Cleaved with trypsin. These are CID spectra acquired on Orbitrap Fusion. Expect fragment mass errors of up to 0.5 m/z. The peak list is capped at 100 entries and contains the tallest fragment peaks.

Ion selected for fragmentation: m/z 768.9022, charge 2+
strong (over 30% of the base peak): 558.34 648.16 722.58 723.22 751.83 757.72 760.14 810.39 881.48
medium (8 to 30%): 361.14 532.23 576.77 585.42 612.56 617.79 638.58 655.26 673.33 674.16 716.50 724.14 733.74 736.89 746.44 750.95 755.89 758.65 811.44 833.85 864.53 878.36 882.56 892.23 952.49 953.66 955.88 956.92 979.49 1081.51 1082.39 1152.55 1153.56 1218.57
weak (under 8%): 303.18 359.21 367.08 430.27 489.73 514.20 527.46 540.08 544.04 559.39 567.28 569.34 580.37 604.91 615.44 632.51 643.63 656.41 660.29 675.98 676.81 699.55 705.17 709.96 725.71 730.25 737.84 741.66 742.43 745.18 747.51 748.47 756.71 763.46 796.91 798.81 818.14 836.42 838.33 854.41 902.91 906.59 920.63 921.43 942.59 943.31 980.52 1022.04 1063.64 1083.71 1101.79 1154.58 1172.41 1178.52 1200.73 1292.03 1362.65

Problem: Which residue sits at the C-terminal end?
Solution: Arginine, symbol R.

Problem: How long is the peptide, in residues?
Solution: Number of residues: 16.

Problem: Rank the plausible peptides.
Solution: ELAAAEAAHDGAAIAR
Assignment confidence: 0.99

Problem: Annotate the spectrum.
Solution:
m/z 760.14: parent-H2O(2+)
m/z 558.34: y6
m/z 881.48: y9
m/z 648.16: y14(2+)
m/z 810.39: y8
m/z 952.49: y10
m/z 673.33: y7
m/z 655.26: y7-H2O
m/z 1081.51: y11
m/z 979.49: b10
m/z 585.42: b6
m/z 811.44: y8 iso1
m/z 576.77: y12(2+)
m/z 864.53: b9 or y9-NH3
m/z 1152.55: y12
m/z 882.56: y9 iso1
m/z 674.16: y7 iso1
m/z 1082.39: y11 iso1
m/z 953.66: y10 iso1
m/z 612.56: y13(2+)
m/z 532.23: y11-H2O(2+)
m/z 980.52: b10 iso1
m/z 567.28: b6-H2O
m/z 430.27: y4
m/z 559.39: y6 iso1
m/z 1178.52: b13
m/z 1362.65: b15
m/z 359.21: y3
m/z 836.42: a9

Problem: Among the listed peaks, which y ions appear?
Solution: y3, y4, y6, y7, y8, y9, y10, y11, y12, y13 and y14.

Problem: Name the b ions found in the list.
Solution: b6, b10, b13 and b15.